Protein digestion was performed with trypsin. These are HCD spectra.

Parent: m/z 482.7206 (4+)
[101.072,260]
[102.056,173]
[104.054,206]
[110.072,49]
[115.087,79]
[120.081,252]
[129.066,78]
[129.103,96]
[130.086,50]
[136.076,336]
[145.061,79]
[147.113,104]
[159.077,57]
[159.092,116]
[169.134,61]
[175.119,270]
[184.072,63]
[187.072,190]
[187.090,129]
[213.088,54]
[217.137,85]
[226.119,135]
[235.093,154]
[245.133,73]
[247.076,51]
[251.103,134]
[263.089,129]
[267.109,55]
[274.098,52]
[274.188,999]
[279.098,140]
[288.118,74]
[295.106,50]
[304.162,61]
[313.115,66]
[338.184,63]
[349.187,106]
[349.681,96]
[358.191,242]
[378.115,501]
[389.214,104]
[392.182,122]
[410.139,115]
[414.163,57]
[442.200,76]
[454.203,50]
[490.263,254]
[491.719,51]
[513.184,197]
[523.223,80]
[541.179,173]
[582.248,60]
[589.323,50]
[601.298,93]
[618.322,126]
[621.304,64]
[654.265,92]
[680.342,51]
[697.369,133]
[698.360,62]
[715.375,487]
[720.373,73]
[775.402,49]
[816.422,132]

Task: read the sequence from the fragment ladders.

The neutral mass of the precursor (m/z 482.7206, 4+) is 1926.853 Da.

y ladder, starting at 19.018 for water plus a proton, read from the C-terminus:
y1 175.119: +156.101 = R
y2 274.188: +99.069 = V
y3 389.214: +115.026 = D
y4 490.263: +101.049 = T
y5 618.322: +128.059 = Q
y6 715.375: +97.053 = P
y7 816.422: +101.047 = T
Intact peptide (MH+) less the final y ion: 1111.44 = a gap, left open

b ladder as read from the N-terminus, with a proton (1.007) as the base:
b2 263.089: +262.082 = a gap that fits D + F, or D + M(+15.99), or M + M (order open)
b3 378.115: +115.026 = D
b4 541.179: +163.064 = Y
b5 654.265: +113.086 = L/I

Between the cleavages of b 654.265 and y 816.422, by the precursor mass: 458.18 = a gap, left open

What the steps support is {262.082}DYL{458.18}TPQTDVR; they leave the rest open. Each L may be isoleucine.

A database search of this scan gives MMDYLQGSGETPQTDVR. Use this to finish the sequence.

262.082 = MM (calculated 262.081)
458.18 = QGSGE (calculated 458.176)
Total: 1926.845 Da calculated, 1926.853 Da from the precursor.

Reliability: 0.99
Peak assignments: imm. Q = 101.072, imm. E = 102.056, imm. M = 104.054, imm. Y = 136.076, internal GS = 145.061, internal GE-CO = 159.077, y1 = 175.119, internal GE = 187.072, internal PQ = 226.119, a2 = 235.093, internal MD = 247.076, internal DY-CO = 251.103, b2 = 263.089, y2 = 274.188, internal DY = 279.098, internal GET = 288.118, y6-H2O²⁺ = 349.187, y6-NH3²⁺ = 349.681, y6²⁺ = 358.191, b3 = 378.115, y3 = 389.214, internal DYL = 392.182, internal MDY = 410.139, y4 = 490.263, a4 = 513.184, internal MDYL = 523.223, b4 = 541.179, y5-NH3 = 601.298, y5 = 618.322, b5 = 654.265, y6-H2O = 697.369, y6 = 715.375, y7 = 816.422